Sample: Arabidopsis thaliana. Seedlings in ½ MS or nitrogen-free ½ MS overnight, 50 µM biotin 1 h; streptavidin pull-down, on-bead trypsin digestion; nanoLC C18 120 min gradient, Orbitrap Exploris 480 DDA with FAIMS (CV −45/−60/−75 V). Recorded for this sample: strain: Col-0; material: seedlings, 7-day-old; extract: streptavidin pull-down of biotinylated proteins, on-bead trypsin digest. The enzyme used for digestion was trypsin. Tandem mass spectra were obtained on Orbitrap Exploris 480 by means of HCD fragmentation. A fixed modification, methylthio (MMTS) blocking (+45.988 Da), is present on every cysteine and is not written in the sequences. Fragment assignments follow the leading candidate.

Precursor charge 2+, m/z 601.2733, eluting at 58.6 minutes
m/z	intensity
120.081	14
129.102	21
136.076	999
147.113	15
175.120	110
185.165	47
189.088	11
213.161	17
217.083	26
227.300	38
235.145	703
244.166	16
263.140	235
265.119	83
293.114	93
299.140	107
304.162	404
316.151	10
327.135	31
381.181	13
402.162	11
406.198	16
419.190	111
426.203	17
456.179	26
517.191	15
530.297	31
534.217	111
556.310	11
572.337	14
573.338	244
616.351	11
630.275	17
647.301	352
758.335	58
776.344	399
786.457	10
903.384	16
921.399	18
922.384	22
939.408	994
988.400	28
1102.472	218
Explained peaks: y1 +R = 175.120; y2 +E = 304.162; y3 +D = 419.190; y4 +D = 534.217; y5 +L = 647.301; y6 +E = 776.344; y7 +Y = 939.408; y8 +Y = 1102.472; b2 +VY = 263.140; b3 +Y = 426.203; y3-NH3 = 402.162; y4-NH3 = 517.191; y5-NH3 = 630.275; y6-H2O = 758.335; y7-H2O = 921.399; y7-NH3 = 922.384; a2 = 235.145; internal-YE-CO = 265.119; internal-YE = 293.114; internal-YY-CO = 299.140; internal-YY = 327.135; internal-YEL = 406.198; internal-YYE = 456.179; imm(Y) = 136.076
Peptide matches:
1) VYYELDDER: confident
Modifications: none
Mass error: +1.8 ppm
Cleavages seen: 8 of 8